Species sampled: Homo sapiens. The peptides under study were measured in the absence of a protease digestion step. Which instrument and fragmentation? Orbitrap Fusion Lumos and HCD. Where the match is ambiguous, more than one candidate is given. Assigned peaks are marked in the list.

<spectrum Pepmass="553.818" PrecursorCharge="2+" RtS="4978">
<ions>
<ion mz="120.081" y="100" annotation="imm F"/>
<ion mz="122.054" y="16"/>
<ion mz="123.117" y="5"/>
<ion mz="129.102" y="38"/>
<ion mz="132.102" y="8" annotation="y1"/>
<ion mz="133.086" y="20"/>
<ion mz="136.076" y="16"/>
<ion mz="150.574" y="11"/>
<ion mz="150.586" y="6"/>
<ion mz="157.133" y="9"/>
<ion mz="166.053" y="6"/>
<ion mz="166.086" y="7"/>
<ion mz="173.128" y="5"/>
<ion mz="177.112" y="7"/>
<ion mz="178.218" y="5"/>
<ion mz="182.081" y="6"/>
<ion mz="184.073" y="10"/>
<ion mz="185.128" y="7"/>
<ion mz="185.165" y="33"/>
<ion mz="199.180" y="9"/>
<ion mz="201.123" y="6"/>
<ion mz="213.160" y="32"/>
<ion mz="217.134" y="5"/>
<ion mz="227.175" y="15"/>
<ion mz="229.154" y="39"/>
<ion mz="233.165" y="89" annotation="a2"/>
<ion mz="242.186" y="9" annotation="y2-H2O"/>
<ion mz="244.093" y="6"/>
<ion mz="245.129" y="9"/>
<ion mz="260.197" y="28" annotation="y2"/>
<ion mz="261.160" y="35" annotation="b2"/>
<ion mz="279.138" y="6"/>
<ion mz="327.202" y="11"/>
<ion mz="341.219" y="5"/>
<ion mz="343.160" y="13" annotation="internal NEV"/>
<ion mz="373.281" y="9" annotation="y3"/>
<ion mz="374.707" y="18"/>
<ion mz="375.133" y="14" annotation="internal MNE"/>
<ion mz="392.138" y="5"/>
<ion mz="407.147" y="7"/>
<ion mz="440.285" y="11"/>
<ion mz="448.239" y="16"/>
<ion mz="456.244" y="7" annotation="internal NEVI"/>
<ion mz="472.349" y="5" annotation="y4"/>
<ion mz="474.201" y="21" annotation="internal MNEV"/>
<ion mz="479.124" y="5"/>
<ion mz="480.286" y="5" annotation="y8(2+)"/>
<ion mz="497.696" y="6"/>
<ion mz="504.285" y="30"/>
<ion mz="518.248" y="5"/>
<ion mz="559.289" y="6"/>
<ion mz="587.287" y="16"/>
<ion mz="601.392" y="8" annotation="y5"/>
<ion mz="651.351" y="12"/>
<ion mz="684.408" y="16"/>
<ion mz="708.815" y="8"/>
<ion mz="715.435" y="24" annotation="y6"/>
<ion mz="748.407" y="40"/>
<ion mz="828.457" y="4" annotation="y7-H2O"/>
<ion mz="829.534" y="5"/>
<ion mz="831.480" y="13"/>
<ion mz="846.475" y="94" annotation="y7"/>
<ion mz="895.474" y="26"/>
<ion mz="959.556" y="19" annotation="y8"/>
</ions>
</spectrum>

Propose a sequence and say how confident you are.
1. FLMNEVIKL 99%

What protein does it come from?
Caspase recruitment domain-containing protein 11 (CARD11, Q9BXL7), residues 130 to 138.

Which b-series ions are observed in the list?
b2.

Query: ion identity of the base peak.
m/z 120.081 is identified as imm F, representing the immonium ion of phenylalanine.